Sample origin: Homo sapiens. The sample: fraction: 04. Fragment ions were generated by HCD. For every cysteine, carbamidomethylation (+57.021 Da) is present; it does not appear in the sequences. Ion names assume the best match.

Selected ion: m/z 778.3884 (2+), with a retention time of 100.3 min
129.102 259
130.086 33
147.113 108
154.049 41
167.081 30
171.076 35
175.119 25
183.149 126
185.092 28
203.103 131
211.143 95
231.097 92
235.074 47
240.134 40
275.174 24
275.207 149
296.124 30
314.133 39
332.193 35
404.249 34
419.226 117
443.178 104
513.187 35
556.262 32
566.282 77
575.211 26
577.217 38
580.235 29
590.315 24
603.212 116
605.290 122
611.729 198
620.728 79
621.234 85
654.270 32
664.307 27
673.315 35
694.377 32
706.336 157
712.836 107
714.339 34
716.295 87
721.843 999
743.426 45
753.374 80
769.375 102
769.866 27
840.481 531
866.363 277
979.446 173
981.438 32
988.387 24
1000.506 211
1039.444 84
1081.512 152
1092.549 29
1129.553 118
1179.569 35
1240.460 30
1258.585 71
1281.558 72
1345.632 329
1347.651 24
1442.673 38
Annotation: 147.113 -> y1+ +K, 275.207 -> y2+ +K, 404.249 -> y3+ +E, 743.426 -> y6+ +PEL, 840.481 -> y7+ +P, 1000.506 -> y8+ +C, 1129.553 -> y9+ +E, 1258.585 -> y10+ +E, 1345.632 -> y11+ +S, 673.315 -> y11++, 1442.673 -> y12+ +P, 721.843 -> y12++, 211.143 -> b2+ +IP, 556.262 -> b5+ +SEE, 716.295 -> b6+ +C, 1039.444 -> b9+ +PPE, 1281.558 -> b11+ +LE, 129.102 -> y1-H2O+, 130.086 -> y1-NH3+, 664.307 -> y11-H2O++, 712.836 -> y12-H2O++, 183.149 -> a2+, 769.375 -> parent-H2O++, 769.866 -> parent-NH3++, 167.081 -> internal PS-H2O, 185.092 -> internal PS, 296.124 -> internal PSE-H2O, 314.133 -> internal PSE, 443.178 -> internal PSEE, 566.282 -> internal PPELE, 694.377 -> internal PPELEK
Likeliest peptide: IPSEECPPELEKK
Assignment confidence: 99%
Runners-up: nothing close
Molecular formula: C67H110N16O24S | Precursor mass error: +1.5 ppm | Explained intensity: 63% | Backbone bonds with an ion: 11 of 12 | Protein match: IgGFc-binding protein (FCGBP, Q9Y6R7) | Measured neutral mass: 1554.762 Da | Order taken from the database: P8-E9